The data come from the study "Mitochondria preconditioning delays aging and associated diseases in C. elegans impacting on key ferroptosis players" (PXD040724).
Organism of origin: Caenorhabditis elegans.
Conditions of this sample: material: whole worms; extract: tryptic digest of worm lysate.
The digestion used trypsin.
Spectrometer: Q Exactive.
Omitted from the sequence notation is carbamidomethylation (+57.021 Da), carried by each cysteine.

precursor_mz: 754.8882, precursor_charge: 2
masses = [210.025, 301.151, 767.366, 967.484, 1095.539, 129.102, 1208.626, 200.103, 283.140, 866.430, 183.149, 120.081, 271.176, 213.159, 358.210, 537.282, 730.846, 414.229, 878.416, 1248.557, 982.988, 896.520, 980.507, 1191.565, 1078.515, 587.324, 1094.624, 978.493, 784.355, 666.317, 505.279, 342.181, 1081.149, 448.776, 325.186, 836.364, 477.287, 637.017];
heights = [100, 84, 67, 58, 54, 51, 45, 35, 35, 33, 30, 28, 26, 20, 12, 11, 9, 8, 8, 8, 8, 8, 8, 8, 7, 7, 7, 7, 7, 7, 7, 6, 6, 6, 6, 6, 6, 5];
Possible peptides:
1. NSVLQTVTETFNR, probability 0.99
Modifications: none; Elemental formula: C64H105N19O23; Mass error: -0.8 ppm; Matched intensity: 54%; Neutral mass: 1507.762 Da
Fragment annotation: 537.282 = y4, 666.317 = y5, 767.366 = y6, 866.430 = y7, 967.484 = y8, 1095.539 = y9, 1208.626 = y10, 301.151 = b3, 414.229 = b4, 1078.515 = y9-NH3, 283.140 = b3-H2O, 213.159 = int VL, 120.081 = imm. F